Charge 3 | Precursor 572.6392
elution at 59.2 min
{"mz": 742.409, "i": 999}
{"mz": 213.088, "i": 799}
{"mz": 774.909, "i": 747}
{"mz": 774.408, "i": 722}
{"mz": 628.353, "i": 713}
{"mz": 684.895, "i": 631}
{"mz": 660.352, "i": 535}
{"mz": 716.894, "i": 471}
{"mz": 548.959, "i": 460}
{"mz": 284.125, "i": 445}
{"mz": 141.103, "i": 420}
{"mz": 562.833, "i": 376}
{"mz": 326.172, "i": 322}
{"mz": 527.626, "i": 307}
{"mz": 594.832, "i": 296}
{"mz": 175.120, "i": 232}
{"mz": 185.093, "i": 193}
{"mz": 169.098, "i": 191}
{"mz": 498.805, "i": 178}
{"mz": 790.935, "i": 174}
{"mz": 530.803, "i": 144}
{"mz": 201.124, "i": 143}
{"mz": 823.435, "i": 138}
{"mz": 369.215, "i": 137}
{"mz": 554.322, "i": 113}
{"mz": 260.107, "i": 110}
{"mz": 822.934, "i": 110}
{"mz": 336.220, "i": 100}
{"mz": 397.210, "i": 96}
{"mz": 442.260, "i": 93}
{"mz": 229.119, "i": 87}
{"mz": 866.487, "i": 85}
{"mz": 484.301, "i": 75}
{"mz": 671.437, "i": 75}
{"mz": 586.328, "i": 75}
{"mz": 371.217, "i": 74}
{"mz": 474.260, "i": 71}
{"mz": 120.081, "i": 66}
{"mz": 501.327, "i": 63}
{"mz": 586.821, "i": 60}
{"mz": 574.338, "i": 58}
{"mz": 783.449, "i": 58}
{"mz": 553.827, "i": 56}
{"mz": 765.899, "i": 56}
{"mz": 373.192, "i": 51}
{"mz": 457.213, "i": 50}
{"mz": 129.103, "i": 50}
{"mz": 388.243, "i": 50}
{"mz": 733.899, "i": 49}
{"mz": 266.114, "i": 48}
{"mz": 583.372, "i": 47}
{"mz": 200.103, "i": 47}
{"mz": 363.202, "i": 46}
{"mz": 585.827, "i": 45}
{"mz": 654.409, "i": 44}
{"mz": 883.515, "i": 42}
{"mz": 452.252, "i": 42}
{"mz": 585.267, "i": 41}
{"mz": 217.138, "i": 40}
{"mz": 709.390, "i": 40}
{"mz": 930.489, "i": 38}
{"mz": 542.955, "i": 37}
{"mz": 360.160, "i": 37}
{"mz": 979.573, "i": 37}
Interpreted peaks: y1 (175.120) | y3 (388.243) | y4 (501.327) | y6 (671.437) | y6^2 (336.220) | y8^2 (474.260) | y9^2 (530.803) | y10^2 (594.832) | y11^2 (660.352) | y12^2 (716.894) | y13^2 (774.408) | y14^2 (822.934) | y14^3 (548.959) | b2 (169.098) | b3 (284.125) | b4 (397.210) | y3-17 (371.217) | y4-17 (484.301) | y5-17 (583.372) | y6-17 (654.409) | y7-17 (783.449) | y8-64 (883.515) | y8-17 (930.489) | y8-64^2 (442.260) | y9-64^2 (498.805) | y10-64^2 (562.833) | y10-18^2 (585.827) | y11-64^2 (628.353) | y12-64^2 (684.895) | y13-64^2 (742.409) | y13-17^2 (765.899) | y14-64^2 (790.935) | b3-18 (266.114) | a2 (141.103) | a4 (369.215) | int PDL (326.172) | int DLM (360.160) | int LMQ (373.192) | int PDLM (457.213) | y13^2 13C (774.909) | y14^2 13C (823.435)
Candidate sequences:
1. APDLMQIM(ox)EAVLGRR	99%
Chemical formula: C72H126N22O22S2; Precursor error: +5.8 ppm; Bond coverage: 11 of 14; Taxon: Homo sapiens; Order not shown by the fragments: M8-E9, A10-V11, G13-R14

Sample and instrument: The sample is from Homo sapiens. Cleavage enzyme: trypsin. The method of fragmentation was HCD.